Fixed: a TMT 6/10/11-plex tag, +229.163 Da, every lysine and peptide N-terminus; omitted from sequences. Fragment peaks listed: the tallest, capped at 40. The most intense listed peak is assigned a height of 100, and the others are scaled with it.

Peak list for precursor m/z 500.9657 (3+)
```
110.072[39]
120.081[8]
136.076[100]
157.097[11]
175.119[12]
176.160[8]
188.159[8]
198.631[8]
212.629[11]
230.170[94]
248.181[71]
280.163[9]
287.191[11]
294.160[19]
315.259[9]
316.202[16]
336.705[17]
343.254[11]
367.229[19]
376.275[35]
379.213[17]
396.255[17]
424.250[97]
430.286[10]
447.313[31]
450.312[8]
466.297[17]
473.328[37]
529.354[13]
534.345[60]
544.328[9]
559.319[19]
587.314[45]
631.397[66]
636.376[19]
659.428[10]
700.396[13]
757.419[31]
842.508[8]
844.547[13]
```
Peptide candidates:
* GHYIGLPSAK - confident
Modified residues: only the fixed ones; Precursor mass error: -7.5 ppm; Protein: Nebulin (NEB, F6U1P4); Organism: Equus caballus; Measured neutral mass: 1499.875 Da
Peak labels: Imm-Y (136.076) | b2 (424.250) | tag ion (230.170) | y4 (631.397) | y3 (534.345) | b3 (587.314) | Imm-H (110.072) | y1 (376.275) | y2 (447.313) | b5 (757.419) | a3 (559.319) | b3^2 (294.160) | a2 (396.255) | b5^2 (379.213) | y4^2 (316.202) | b4 (700.396) | b2^2 (212.629) | b1 (287.191) | y2-17 (430.286)

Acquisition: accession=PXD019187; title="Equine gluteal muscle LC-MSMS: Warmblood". In terms of species, the sample is from Equus caballus. The sample: strain: Warmblood; material: gluteus medius muscle; mixed groups: myofibrillar myopathy and control horses in one TMT10 set; extract: RIPA buffer protein extract, tryptic peptides. The peptides result from digestion with trypsin. Instrument for these spectra: Q Exactive HF.